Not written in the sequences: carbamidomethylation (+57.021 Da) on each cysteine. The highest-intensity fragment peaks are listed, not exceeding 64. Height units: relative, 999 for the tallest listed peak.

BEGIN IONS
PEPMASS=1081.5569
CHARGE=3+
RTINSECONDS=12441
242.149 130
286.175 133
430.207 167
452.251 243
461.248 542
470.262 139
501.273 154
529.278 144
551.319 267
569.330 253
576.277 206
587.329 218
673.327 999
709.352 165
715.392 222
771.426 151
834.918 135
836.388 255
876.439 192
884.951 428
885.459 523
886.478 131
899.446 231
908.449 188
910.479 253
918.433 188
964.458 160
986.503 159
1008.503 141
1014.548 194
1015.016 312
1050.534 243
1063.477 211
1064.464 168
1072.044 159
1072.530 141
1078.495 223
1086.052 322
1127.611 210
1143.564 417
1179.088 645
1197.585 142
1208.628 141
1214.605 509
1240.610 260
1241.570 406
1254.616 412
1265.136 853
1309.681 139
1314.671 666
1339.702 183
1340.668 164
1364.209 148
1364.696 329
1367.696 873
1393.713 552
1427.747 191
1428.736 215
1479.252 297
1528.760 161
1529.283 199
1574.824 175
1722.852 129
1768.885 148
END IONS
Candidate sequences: {"SVVTT(+27.99)VVTAADAAGRFPSQNDLEAVQGNIQR": 0.40, "SVVTTVVT(+27.99)AADAAGRFPSQNDLEAVQGNIQR": 0.15, "SVVT(+27.99)TVVTAADAAGRFPSQNDLEAVQGNIQR": 0.15}
These differ only in where the modification sits.
Precursor neutral mass: 3241.649 Da
Identified fragments, taking the likeliest candidate: 1265.136 is y24++; 1314.671 is y25++; 1179.088 is y22++; 1214.605 is b13; 1143.564 is y21++; 1086.052 is y20++; 1015.016 is y18++; 1479.252 is y28++; 1050.534 is y19++; 899.446 is y16-H2O++; 715.392 is y6; 587.329 is y5; 1428.736 is y27++; 1127.611 is y10; 1014.548 is y9; 1427.747 is b15; 908.449 is y16++; 1574.824 is b16; 1528.760 is y29++; 986.503 is y17++; 1364.209 is y26++; 834.918 is y15++; 286.175 is b3; 886.478 is b9

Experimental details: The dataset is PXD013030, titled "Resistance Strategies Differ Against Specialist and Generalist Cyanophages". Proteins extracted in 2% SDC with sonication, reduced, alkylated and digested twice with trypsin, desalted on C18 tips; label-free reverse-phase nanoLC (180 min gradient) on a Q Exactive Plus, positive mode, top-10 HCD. Sample conditions: organism: Synechococcus; treatment: cyanophage infection. enzyme=trypsin. MS/MS fragmentation: HCD.